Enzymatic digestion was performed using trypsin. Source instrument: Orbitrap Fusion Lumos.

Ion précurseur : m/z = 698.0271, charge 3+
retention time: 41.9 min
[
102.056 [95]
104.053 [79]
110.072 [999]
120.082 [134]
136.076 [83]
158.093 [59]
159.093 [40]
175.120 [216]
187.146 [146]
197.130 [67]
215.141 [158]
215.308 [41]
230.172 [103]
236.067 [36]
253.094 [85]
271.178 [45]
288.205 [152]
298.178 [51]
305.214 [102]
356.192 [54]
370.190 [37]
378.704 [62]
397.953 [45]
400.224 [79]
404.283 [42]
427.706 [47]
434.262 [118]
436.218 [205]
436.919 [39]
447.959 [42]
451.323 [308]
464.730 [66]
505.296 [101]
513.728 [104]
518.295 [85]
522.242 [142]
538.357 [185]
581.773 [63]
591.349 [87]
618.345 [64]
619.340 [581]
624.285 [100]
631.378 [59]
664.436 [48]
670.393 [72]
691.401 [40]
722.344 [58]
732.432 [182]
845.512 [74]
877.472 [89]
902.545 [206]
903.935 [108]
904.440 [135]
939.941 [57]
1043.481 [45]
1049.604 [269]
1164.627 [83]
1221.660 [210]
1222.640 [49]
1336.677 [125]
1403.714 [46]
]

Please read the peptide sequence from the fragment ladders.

The neutral mass of the precursor (m/z 698.0271, 3+) is 2091.059 Da.

From the C-terminus, the y series, with water plus one proton (19.018) as its origin:
y1 175.120: +156.102 = R
y2 288.205: +113.085 = L/I
y4 518.295: +230.090 = tentatively E + T, or M + V, order unknown
y5 631.378: +113.083 = L/I
y6 732.432: +101.054 = T
y7 845.512: +113.080 = L/I
y8 902.545: +57.033 = G
y9 1049.604: +147.059 = F
y10 1164.627: +115.023 = D
y11 1221.660: +57.033 = G
y12 1336.677: +115.017 = D
Last y ion to whole peptide (MH+): 755.39 = an unresolved gap

b ions read from the N-terminal end; the starting point is a proton (1.007):
b1 434.262: +433.255 = E with the terminal +304.21
b2 505.296: +71.034 = A
b3 619.340: +114.044 = N
b? 1043.481: +424.141 = an unresolved gap

Between the cleavages of b 619.340 and y 1336.677, by the precursor mass: 137.06 = H

That gives (tmtpro)-EANHDGDFGLTL[gap 230.090]LR; these steps do not settle the rest. Mass does not tell L from I, so L stands for either.

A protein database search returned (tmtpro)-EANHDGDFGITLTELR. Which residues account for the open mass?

Gap 230.090 -> TE (230.090)
Total: 2091.056 Da calculated, 2091.059 Da from the precursor.

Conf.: high, 99%
Peak identities: 110.072: imm H, 619.340: b3, 1049.604: y9, 175.120: y1, 1221.660: y11, 902.545: y8, 436.218: b5²⁺, 732.432: y6, 215.141: int IT, 288.205: y2, 187.146: int IT-CO, 522.242: b7²⁺, 120.082: imm F, 1336.677: y12, 434.262: b1, 513.728: b7-NH3²⁺, 305.214: tag ion, 505.296: b2, 624.285: b9²⁺, 102.056: imm E, 591.349: a3, 518.295: y4, 253.094: int HD, 1164.627: y10, 400.224: y3-NH3, 845.512: y7, 197.130: int IT-H2O, 464.730: b6²⁺, 378.704: b4²⁺, 631.378: y5, 158.093: y1-NH3, 722.344: b11-H2O²⁺, 427.706: b5-NH3²⁺, 1043.481: b7, 271.178: y2-NH3, 370.190: b4-NH3²⁺